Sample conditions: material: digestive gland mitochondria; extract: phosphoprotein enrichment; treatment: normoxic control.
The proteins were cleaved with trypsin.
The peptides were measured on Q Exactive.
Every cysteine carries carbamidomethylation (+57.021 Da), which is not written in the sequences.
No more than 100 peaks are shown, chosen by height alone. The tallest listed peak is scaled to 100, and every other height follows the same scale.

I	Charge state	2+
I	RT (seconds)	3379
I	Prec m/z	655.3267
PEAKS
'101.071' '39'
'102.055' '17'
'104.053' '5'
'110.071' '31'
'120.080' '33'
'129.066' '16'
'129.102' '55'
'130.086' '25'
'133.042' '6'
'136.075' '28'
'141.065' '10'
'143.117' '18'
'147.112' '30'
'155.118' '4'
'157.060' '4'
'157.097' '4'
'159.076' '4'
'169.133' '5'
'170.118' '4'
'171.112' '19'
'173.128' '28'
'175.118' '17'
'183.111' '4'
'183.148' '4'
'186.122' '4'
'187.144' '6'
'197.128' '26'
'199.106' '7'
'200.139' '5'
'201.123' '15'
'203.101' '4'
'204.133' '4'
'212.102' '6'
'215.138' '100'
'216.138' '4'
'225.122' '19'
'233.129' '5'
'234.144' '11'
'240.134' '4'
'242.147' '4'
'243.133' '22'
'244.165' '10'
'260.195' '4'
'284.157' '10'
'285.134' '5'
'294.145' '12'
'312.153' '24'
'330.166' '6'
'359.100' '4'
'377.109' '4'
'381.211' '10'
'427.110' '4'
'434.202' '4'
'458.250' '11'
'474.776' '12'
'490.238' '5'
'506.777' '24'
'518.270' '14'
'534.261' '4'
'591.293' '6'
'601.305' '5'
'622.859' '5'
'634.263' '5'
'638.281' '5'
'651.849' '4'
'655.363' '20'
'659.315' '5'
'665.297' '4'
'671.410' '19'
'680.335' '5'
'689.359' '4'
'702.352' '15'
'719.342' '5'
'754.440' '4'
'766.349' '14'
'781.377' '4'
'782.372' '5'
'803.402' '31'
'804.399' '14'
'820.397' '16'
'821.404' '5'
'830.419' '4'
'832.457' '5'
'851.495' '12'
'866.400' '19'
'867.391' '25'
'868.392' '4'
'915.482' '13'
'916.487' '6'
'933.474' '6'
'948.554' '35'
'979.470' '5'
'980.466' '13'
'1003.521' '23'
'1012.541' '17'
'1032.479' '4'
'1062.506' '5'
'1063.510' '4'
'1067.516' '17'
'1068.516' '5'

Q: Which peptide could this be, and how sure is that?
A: ELSLTTM(+15.99)HFSK - 99%

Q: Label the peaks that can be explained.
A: 102.055: a1 | 104.053: imm M | 110.071: imm H | 120.080: imm F | 129.102: y1-H2O | 130.086: y1-NH3 | 147.112: y1 | 215.138: a2 | 225.122: b2-H2O | 234.144: y2 | 243.133: b2 | 312.153: b3-H2O | 330.166: b3 | 381.211: y3 | 434.202: y7++ | 518.270: y4 | 534.261: y9++ | 601.305: y5-CH4SO | 702.352: y6-CH4SO | 766.349: y6 | 803.402: y7-CH4SO | 804.399: y7-CH4SO iso1 | 867.391: y7 | 868.392: y7 iso1 | 916.487: y8-CH4SO | 1003.521: y9-CH4SO | 1067.516: y9 | 1068.516: y9 iso1